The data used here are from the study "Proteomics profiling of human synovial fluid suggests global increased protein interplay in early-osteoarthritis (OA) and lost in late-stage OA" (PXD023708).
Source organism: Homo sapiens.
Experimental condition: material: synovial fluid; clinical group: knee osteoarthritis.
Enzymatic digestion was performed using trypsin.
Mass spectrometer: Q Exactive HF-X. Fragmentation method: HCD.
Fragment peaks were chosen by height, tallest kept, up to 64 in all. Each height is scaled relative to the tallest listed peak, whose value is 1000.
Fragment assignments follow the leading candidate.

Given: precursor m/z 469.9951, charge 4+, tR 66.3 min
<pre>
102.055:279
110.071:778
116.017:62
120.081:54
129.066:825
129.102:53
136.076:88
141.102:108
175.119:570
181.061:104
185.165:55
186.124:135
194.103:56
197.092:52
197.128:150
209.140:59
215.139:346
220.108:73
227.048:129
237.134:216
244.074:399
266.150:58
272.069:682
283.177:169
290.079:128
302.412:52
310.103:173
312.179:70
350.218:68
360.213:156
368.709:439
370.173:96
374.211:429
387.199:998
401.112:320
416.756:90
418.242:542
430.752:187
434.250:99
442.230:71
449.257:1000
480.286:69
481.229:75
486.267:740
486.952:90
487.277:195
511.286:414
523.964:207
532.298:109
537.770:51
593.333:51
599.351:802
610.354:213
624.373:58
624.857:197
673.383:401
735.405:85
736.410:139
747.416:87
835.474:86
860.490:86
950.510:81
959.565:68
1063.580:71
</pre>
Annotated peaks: 449.257: y11+++ | 387.199: y3+ | 599.351: y5+ | 110.071: H immonium | 486.267: y4+ | 272.069: b2-H2O+ | 175.119: y1+ | 418.242: y7++ | 368.709: y6++ | 511.286: int(PK[Carbamidomethyl]ID) | 673.383: y11++ | 401.112: b3-H2O+ | 102.055: a1+ | 237.134: int(VH) | 610.354: int(PK[Carbamidomethyl]IDV) | 624.857: y10++ | 283.177: int(PK[Carbamidomethyl]) | 197.128: int(VP) | 736.410: y6+ | 290.079: b2+ | 532.298: y9++ | 370.173: y3-NH3+ | 486.952: y12+++ | 747.416: int(PK[Carbamidomethyl]IDVH) | 835.474: y7+ | 950.510: y8+ | 1063.580: y9+ | 350.218: int(VHL) | 209.140: int(VH-CO) | 194.103: y3++
Leading candidate: EC[Carbamidomethyl]ELPK[Carbamidomethyl]IDVHLVPDR
Probability: 90%
Mods: carbamidomethylation on C2 and carbamidomethylation on K6 | Mass error: +0.0 ppm | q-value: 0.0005 | Protein match: Complement factor H (CFH, P08603) | Residues: 568-582 | Organism: Homo sapiens